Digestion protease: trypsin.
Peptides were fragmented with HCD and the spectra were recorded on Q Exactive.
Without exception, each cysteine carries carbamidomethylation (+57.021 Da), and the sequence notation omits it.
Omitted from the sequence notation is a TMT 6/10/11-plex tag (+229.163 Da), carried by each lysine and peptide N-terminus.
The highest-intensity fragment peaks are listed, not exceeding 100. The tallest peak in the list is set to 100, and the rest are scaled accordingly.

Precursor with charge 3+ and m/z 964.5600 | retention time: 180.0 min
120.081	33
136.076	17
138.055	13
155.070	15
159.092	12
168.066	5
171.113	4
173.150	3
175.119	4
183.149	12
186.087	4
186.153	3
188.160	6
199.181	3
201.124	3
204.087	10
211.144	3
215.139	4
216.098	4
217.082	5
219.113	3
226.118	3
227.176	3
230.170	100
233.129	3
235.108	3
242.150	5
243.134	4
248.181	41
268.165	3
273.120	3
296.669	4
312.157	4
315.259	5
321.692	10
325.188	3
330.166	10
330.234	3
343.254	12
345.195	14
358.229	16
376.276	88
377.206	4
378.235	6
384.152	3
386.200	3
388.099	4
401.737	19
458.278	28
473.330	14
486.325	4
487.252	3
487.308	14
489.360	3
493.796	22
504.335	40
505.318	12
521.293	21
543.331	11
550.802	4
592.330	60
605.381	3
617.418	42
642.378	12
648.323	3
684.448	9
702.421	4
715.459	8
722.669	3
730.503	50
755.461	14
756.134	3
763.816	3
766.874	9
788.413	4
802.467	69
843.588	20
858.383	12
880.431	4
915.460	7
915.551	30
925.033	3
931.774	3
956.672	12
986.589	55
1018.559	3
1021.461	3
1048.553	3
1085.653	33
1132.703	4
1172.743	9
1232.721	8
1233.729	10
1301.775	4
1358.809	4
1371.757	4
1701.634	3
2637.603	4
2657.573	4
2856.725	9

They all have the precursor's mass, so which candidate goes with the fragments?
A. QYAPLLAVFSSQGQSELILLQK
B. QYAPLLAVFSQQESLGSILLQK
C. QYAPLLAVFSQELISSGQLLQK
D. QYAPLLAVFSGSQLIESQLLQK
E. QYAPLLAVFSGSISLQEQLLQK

A fits best. Matched b and y ions per candidate: 15 for A, 13 for B, 12 for C, 12 for D and 12 for E.

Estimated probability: 99%
Interpreted peaks: 120.081 immonium F | 136.076 immonium Y | 171.113 internal-AV | 183.149 internal-PL-CO | 186.087 internal-QG | 199.181 internal-LL-CO | 211.144 internal-PL | 215.139 internal-EL-CO | 216.098 internal-SQ | 217.082 internal-SE | 227.176 internal-LL | 230.170 cleaved tag | 235.108 internal-YA | 242.150 internal-LQ | 243.134 internal-EL | 273.120 internal-SQG | 312.157 internal-SEL-H2O | 330.166 internal-SEL | 330.234 a1 | 358.229 b1 | 376.276 y1 | 486.325 y2-H2O | 487.308 y2-NH3 | 504.335 y2 | 521.293 b2 | 592.330 b3 | 617.418 y3 | 730.503 y4 | 802.467 b5 | 843.588 y5 | 915.551 b6 | 956.672 y6 | 986.589 b7 | 1085.653 b8 | 1172.743 y8 | 1232.721 b9 | 1233.729 b9 13C